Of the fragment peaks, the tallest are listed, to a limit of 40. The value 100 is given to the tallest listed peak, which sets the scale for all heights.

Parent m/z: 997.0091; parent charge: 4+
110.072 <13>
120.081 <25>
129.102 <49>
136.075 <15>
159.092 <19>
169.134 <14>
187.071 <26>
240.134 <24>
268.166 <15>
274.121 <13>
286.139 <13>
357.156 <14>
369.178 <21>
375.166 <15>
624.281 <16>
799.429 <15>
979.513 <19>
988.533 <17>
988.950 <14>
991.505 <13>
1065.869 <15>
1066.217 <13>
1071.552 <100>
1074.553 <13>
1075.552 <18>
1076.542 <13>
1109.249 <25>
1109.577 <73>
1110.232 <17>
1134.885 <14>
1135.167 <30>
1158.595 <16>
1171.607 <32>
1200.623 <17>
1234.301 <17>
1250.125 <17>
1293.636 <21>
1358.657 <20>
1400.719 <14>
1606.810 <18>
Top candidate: EGVTSWLPTTLTLSPKVLEDVCASVAEYMKNQEFAK (60%); else none of these (40%)
Fragment ions: 1071.55 = y29^3, 1109.58 = y30^3 13C, 129.10 = y1-H2O, 187.07 = b2, 120.08 = immonium F, 1109.25 = y30^3, 369.18 = b4-H2O, 1293.64 = y23^2, 1358.66 = y11, 159.09 = immonium W, 1606.81 = y29^2, 1075.55 = b20-H2O^2, 1250.13 = y22^2, 375.17 = TSW internal, 136.08 = immonium Y, 1400.72 = y25^2, 357.16 = TSW-H2O internal, 286.14 = b3, 274.12 = SW internal

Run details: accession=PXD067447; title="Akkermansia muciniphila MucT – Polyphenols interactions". Species sampled: Akkermansia muciniphila ATCC BAA-835. Experimental condition: strain: MucT (ATCC BAA-835); material: cells; medium: basal medium; treatment: vehicle control; time: 21 h. Protein digestion was performed with trypsin. The mass spectrometer used was Orbitrap Exploris 480, with HCD as the fragmentation method.